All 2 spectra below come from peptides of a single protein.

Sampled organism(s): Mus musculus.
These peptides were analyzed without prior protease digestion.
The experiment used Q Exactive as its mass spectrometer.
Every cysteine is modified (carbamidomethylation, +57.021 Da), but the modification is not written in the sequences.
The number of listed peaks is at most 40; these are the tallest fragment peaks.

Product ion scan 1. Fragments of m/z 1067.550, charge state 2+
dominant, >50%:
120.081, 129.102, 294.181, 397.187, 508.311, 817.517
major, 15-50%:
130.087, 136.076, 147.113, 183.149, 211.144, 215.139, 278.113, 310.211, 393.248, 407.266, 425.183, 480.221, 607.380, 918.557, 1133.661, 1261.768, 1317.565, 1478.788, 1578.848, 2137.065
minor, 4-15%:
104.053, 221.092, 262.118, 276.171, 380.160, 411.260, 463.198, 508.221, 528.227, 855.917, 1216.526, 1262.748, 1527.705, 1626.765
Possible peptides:
1. YGGFMTSEKSQTPLVTLFK (99%)
Interpreted peaks: y1 147.113; y2 294.181; y3 407.266; y4 508.311; y5 607.380; y7 817.517; y8 918.557; y10 1133.661; b2 221.092; b3 278.113; b4 425.183; b11 1216.526; b12 1317.565; b14 1527.705; b15 1626.765; y1-H2O 129.102; y1-NH3 130.087; y2-H2O 276.171; a4 397.187; int PL-CO 183.149; int PL 211.144; int TL 215.139; int GGF 262.118; int PLV 310.211; int TPLV 411.260; imm. M 104.053; imm. F 120.081; imm. Y 136.076

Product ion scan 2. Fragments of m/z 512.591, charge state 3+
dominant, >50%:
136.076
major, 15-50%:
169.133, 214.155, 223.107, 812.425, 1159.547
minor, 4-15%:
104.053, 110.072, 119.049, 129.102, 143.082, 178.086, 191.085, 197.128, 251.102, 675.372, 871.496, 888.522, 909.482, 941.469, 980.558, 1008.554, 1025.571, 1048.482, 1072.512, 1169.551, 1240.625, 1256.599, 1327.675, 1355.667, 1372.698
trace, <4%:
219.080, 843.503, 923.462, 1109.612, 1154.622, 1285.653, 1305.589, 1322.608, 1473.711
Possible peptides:
1. YSMEHFRWGKPV-[-0.9840] (99%)
Interpreted peaks: y2 214.155; y7 888.522; y8 1025.571; y9 1154.622; y10 1285.653; y11 1372.698; b2 251.102; b10 1322.608; y7-NH3 871.496; y8-NH3 1008.554; y11-NH3 1355.667; b10-NH3 1305.589; a2 223.107; int SM-CO 191.085; int SM 219.080; imm. M 104.053; imm. H 110.072; imm. Y 136.076

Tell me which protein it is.
Pro-opiomelanocortin (Pomc, P01193).

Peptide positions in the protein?
YSMEHFRWGKPV (125-136), YGGFMTSEKSQTPLVTLFK (205-223).

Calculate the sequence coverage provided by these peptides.
31 of 235 residues covered (13%).